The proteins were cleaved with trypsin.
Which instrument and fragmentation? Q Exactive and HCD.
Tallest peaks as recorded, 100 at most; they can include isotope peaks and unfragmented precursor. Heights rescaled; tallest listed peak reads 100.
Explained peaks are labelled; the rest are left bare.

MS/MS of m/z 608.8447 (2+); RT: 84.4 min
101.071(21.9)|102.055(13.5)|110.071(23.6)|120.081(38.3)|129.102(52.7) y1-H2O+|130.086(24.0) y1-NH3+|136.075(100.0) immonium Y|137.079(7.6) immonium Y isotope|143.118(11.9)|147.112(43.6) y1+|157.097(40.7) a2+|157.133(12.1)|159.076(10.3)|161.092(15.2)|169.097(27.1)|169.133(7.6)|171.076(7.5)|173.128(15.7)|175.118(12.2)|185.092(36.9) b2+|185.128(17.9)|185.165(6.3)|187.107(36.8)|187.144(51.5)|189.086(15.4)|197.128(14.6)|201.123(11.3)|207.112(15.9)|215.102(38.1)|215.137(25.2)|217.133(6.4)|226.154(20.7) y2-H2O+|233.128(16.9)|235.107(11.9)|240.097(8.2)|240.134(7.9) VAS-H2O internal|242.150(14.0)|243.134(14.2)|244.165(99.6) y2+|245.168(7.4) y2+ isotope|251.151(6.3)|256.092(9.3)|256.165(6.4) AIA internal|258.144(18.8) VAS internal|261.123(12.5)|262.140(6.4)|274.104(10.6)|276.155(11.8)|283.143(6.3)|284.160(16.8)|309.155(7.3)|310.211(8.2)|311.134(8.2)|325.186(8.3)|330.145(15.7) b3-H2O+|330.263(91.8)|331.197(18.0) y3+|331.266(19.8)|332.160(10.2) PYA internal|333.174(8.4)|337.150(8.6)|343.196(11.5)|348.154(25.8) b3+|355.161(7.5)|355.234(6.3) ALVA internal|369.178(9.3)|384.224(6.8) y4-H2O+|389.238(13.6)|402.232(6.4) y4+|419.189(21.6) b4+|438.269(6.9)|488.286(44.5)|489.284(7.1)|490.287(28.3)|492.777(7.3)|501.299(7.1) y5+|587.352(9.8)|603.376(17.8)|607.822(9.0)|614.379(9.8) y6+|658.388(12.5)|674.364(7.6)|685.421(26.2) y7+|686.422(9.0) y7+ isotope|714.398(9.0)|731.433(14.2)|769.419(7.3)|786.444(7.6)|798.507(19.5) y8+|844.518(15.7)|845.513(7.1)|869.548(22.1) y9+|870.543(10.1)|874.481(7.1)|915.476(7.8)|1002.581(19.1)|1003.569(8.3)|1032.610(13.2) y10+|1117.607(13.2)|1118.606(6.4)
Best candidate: SPYAIALVASPK
Est. probability: 90%
Alternative assignments: nothing close
PTMs: none
Chemical formula: C57H93N13O16
Explained intensity: 39%
Likely co-fragmented peptide: TSLEQAVPFPK/2 at m/z 608.83, with b2+ = 189.09, y4+ = 488.29, y5+ = 587.35, y6+ = 658.39, y7+ = 786.44